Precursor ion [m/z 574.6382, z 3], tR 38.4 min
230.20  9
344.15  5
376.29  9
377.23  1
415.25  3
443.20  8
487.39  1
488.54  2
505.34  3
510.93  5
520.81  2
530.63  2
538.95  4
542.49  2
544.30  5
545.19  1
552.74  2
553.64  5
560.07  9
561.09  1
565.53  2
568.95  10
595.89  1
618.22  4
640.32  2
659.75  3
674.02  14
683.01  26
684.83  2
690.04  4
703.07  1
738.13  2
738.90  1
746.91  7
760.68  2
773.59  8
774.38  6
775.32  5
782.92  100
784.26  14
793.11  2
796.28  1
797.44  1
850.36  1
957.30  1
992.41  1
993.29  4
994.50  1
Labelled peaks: {"674.02": "b9(2+)", "568.95": "precursor-18(3+)", "376.29": "y1", "443.20": "b2", "344.15": "b1", "690.04": "y9(2+)", "618.22": "y3", "505.34": "y2", "415.25": "a2", "640.32": "y8(2+)", "377.23": "y1 isotope"}
ID: (+229.16)-NVEMFMTIEK(+229.16) with a sodium ion in place of a proton (+21.982 Da) (unlocalised)
Estimated probability: 0.40
Observed mass: 1720.893 Da

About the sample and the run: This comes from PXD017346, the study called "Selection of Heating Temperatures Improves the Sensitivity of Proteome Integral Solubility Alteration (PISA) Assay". Sample from Homo sapiens. Experimental condition: material: cell line lysate. The digest was prepared with trypsin. Mass spectrometer Orbitrap Fusion, fragmentation CID. Expect fragment mass errors of up to 0.5 m/z.